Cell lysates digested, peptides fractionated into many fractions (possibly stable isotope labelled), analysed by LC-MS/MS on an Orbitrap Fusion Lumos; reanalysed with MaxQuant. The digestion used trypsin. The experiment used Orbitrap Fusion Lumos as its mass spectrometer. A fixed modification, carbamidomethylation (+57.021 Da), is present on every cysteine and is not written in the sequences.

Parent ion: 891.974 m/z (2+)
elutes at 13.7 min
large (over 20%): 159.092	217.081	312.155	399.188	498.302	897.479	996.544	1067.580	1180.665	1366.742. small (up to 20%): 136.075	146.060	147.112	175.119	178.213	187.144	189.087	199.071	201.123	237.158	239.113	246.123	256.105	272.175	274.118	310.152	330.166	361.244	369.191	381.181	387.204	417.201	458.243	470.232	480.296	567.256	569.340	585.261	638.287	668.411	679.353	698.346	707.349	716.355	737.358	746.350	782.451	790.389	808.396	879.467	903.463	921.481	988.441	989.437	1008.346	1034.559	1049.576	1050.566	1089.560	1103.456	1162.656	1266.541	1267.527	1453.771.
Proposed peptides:
1) DTLSWLAVDNVAHTIK | 99%
Elemental formula: C80H127N21O25
Calculated monoisotopic mass: 1781.9312 Da
Intensity explained: 77%
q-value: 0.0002
Neutral mass: 1781.933 Da
Order not fixed by the main ion series: D1-T2, T14-I15
Peak annotations:
  147.112 y1+
  159.092 immonium W
  189.087 a2+
  199.071 b2-H2O+
  201.123 internal LS
  217.081 b2+
  239.113 internal HT
  246.123 internal SW-CO
  256.105 internal SW-H2O
  274.118 internal SW
  310.152 internal AHT
  312.155 b3-H2O+
  330.166 b3+
  361.244 y3+
  369.191 internal LSW-H2O
  387.204 internal LSW
  399.188 b4-H2O+
  417.201 b4+
  480.296 y4-H2O+
  498.302 y4+
  569.340 y5+
  585.261 b5-H2O+
  668.411 y6+
  698.346 b6-H2O+
  716.355 b6+
  782.451 y7+
  879.467 y8-H2O+
  897.479 y8+
  996.544 y9+
  1049.576 y10-H2O+
  1067.580 y10+
  1162.656 y11-H2O+
  1180.665 y11+
  1366.742 y12+
  1453.771 y13+